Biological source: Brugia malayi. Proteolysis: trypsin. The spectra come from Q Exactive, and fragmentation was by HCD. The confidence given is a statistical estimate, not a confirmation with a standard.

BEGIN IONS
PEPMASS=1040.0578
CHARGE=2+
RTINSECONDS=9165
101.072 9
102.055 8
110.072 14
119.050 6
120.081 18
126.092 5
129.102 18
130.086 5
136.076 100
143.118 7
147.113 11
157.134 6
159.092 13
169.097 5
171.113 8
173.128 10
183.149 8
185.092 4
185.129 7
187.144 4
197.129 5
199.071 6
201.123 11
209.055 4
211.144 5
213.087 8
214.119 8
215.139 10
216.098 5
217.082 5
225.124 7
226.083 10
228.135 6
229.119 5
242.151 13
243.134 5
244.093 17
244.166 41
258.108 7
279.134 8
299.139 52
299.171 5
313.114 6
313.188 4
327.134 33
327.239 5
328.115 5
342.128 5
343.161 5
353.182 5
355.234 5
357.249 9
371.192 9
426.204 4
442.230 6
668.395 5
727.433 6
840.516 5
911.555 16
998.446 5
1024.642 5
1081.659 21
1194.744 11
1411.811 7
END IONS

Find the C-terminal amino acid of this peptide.
K, that is, lysine.

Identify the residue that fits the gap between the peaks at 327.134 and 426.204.
Spacing 99.070 -> valine (V), residue mass 99.068.

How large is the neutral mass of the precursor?
By the relation M = (m/z − 1.00728) × 2, M is 2078.101 Da.

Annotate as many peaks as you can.
136.076  immonium Y
299.139  a2
244.166  y2
327.134  b2
1081.659  y10
129.102  y1-H2O
244.093  internal NE
911.555  y8
242.151  internal LQ
1194.744  y11
147.113  y1
215.139  internal EL-CO
226.083  internal NE-H2O
101.072  immonium Q
371.192  internal LQE
357.249  y3
183.149  internal LP-CO
214.119  internal VN
102.055  immonium E
171.113  internal LG
143.118  internal LG-CO
258.108  internal QE
185.129  internal IA
225.124  internal EL-H2O
157.134  internal IA-CO
727.433  y6
199.071  internal ES-H2O
442.230  internal ALQE
998.446  b8
211.144  internal LP
217.082  internal ES
216.098  internal NE-CO
355.234  internal LGIA
243.134  internal EL
840.516  y7
343.161  internal VNE
1024.642  y9
353.182  internal LQE-H2O
130.086  y1-NH3
313.188  internal ALQ
426.204  b3

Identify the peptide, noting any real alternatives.
YYVNESELGIALQELLPK
Confidence: 99%

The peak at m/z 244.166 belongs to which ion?
The ion at m/z 244.166 is y2, corresponding to the last 2 residues (PK), charge 1+.